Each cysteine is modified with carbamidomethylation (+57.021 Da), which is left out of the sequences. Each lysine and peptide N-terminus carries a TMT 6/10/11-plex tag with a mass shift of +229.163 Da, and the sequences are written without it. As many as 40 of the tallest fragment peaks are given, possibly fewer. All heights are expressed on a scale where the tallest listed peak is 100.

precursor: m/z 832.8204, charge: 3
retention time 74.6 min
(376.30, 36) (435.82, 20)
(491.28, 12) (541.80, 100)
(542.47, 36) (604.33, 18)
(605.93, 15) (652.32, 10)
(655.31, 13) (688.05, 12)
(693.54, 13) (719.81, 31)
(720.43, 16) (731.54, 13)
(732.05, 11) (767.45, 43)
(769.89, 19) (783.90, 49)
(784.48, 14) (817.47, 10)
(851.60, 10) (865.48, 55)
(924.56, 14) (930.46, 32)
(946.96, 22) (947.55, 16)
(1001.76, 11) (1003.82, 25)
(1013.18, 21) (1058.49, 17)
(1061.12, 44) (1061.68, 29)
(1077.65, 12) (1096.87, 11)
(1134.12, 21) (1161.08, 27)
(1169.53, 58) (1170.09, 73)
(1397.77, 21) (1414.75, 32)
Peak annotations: y1+ at 376.30; y2+ at 491.28; y3+ at 604.33; y4+ at 767.45; y5+ at 930.46; y6+ at 1058.49; y9+ at 1414.75; y14++ at 1077.65; b4++ at 435.82; b6++ at 541.80; b7++ at 605.93; b8++ at 655.31; b9++ at 719.81; b10++ at 783.90; b11++ at 865.48; b12++ at 946.96; b13++ at 1003.82; b14++ at 1061.12
Shortlist:
1. LGIKPDQVEQYYIDK, probability 99%
Theoretical neutral mass: 2495.4244 Da
Explained intensity: 55%
Cleavages seen: 11 of 14
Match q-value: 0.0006
Organism: Escherichia coli
Precursor neutral mass: 2495.439 Da

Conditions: Taxonomy: Escherichia coli. Proteins were subjected to digestion with trypsin. Note that the data were acquired on Orbitrap Fusion with CID fragmentation. Fragment m/z values are accurate only to about 0.5.